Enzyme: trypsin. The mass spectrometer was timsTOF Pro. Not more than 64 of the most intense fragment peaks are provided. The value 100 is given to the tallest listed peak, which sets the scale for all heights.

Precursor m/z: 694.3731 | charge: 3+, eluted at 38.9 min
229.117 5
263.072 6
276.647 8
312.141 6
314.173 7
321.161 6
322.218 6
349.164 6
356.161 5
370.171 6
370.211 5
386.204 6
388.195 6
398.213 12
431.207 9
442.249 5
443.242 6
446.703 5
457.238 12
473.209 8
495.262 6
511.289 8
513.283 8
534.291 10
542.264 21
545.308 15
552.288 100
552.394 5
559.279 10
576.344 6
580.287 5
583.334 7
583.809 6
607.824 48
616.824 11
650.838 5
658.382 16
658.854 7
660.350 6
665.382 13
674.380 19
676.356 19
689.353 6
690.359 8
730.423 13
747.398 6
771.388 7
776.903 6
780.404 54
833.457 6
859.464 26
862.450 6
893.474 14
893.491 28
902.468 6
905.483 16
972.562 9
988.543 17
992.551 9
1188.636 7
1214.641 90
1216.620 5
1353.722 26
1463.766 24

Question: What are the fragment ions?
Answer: 398.213 [y4], 552.288 [y6], 276.647 [y6^2], 665.382 [y7], 780.404 [y8], 893.491 [y9], 992.551 [y10], 1353.722 [y13], 776.903 [y15^2], 833.457 [y16^2], 905.483 [y18^2], 1188.636 [b12], 1463.766 [y14-18], 511.289 [b6-18], 349.164 [int PGGH], 370.211 [int GLAQ], 689.353 [int PTYVLD]

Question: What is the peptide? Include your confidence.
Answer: GTLSGLAQPTYVLDIPGGHGK
Match probability: 0.99

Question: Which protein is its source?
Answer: Lysine 2,3-aminomutase (CCNA_00753, A0A0H3C4I7), residues 298 to 318.

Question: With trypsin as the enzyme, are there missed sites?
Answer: No.